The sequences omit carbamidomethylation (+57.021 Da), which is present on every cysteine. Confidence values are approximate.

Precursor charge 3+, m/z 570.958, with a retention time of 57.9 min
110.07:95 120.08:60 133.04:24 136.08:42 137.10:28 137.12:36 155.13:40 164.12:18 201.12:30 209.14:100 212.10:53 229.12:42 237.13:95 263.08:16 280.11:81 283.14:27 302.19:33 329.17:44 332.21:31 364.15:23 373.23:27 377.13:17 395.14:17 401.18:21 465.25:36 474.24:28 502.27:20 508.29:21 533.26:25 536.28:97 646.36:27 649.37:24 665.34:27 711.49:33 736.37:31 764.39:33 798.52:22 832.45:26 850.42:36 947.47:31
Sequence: HVLDALDPNAYEAFK(+8.01)
Posterior probability: 99%
Could also be: none
Modified residues: a heavy SILAC label on K15; Elemental formula: C72[13C]6H115N17[15N]2O24; Intensity explained: 74%; Backbone bonds with an ion: 12 of 14; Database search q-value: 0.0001; Source protein: DNA ligase 3 (LIG3, P49916); Position in protein: 428-442; Protein's organism: Homo sapiens; Order not fixed by the main ion series: H1-V2, L3-D4
Fragment ions:
- 110.07: immonium H
- 120.08: immonium F
- 136.08: immonium Y
- 137.12: y1-H2O
- 155.13: y1
- 201.12: int(LD-CO)
- 209.14: a2
- 212.10: int(PN)
- 229.12: int(LD)
- 237.13: b2
- 283.14: int(PNA)
- 302.19: y2
- 332.21: b3-H2O
- 364.15: int(AYE)
- 373.23: y3
- 465.25: b4
- 474.24: y8^2
- 502.27: y4
- 508.29: a5
- 536.28: b5
- 649.37: b6
- 665.34: y5
- 736.37: y6
- 764.39: b7
- 850.42: y7
- 947.47: y8

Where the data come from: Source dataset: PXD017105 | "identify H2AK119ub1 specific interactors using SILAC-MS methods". The sample originates from Homo sapiens. Sample conditions: strain: HEK293T; material: nuclear extract pull-down; extract: mononucleosome pull-down, in-gel digest; bait: H2AK119ub1 mononucleosome and unmodified H2A mononucleosome mixed. The proteins were cleaved with trypsin. Instrument = Q Exactive; fragmentation = HCD.